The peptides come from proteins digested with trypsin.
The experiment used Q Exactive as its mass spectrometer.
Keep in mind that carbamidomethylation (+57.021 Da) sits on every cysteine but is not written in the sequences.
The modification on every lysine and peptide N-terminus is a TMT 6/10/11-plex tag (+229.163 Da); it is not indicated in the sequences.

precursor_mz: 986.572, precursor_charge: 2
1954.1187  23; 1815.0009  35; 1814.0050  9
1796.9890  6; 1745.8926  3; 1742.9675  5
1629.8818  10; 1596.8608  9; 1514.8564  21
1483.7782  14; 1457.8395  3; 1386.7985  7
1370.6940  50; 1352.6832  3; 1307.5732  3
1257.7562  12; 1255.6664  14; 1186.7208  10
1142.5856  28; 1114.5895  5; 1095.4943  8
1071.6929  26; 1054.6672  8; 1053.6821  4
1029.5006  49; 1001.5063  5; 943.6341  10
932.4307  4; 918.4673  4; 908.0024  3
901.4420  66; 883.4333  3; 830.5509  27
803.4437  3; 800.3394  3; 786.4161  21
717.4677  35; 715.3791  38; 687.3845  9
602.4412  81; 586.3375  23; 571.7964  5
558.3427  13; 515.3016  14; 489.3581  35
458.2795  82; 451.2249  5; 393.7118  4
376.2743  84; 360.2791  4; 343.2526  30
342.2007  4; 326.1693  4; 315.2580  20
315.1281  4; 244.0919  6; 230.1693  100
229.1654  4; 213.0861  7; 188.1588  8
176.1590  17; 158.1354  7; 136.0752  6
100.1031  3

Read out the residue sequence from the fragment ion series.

The precursor sits at m/z 986.572 with charge 2+, so the neutral mass is 1971.129 Da.

From the C-terminus, the y series, with water plus one proton (19.018) as its origin:
y1 376.2743: +357.2565 = K(+229.16)
y2 489.3581: +113.0838 = L/I
y3 602.4412: +113.0831 = L/I
y4 717.4677: +115.0265 = D
y5 830.5509: +113.0832 = L/I
y6 943.6341: +113.0832 = L/I
y7 1071.6929: +128.0588 = Q
y8 1186.7208: +115.0279 = D
y9 1257.7562: +71.0354 = A
y10 1386.7985: +129.0423 = E
y11 1457.8395: +71.0410 = A
y12 1514.8564: +57.0169 = G
y13 1629.8818: +115.0254 = D
Remainder from the last y ion to MH+: 342.25 = L/I with the terminal +229.16

b fragments, read from the N-terminus, starting with one proton (1.007):
b1 343.2526: +342.2453 = L/I with the terminal +229.16
b2 458.2795: +115.0269 = D
b3 515.3016: +57.0221 = G
b4 586.3375: +71.0359 = A
b5 715.3791: +129.0416 = E
b6 786.4161: +71.0370 = A
b7 901.4420: +115.0259 = D
b8 1029.5006: +128.0586 = Q
b9 1142.5856: +113.0850 = L/I
b10 1255.6664: +113.0808 = L/I
b11 1370.6940: +115.0276 = D
b12 1483.7782: +113.0842 = L/I
b13 1596.8608: +113.0826 = L/I
From the last b ion up to MH+ less water: 357.27 = K(+229.16)

The matching sequence is LDGAEADQIIDLLK, which has a calculated mass of 1971.129 Da. These steps cannot tell L from I.

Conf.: 99%
Fragment assignments: {"230.1693": "tag ion", "376.2743": "y_1", "458.2795": "b_2", "602.4412": "y_3", "901.4420": "b_7", "1370.6940": "b_11", "1029.5006": "b_8", "715.3791": "b_5", "489.3581": "y_2", "717.4677": "y_4", "343.2526": "b_1", "1142.5856": "b_9", "830.5509": "y_5", "1071.6929": "y_7", "586.3375": "b_4", "786.4161": "b_6", "1514.8564": "y_12", "315.2580": "a_1", "1483.7782": "b_12", "1255.6664": "b_10", "515.3016": "b_3", "558.3427": "a_4", "1257.7562": "y_9", "943.6341": "y_6", "1629.8818": "y_13", "1186.7208": "y_8", "1596.8608": "b_13", "687.3845": "a_5", "1054.6672": "y_7-NH3", "1386.7985": "y_10", "244.0919": "int. DQ", "1114.5895": "a_9", "1001.5063": "a_8", "315.1281": "int. ADQ", "342.2007": "int. IID", "1053.6821": "y_7-H2O", "883.4333": "b_7-H2O", "1457.8395": "y_11", "1352.6832": "b_11-H2O"}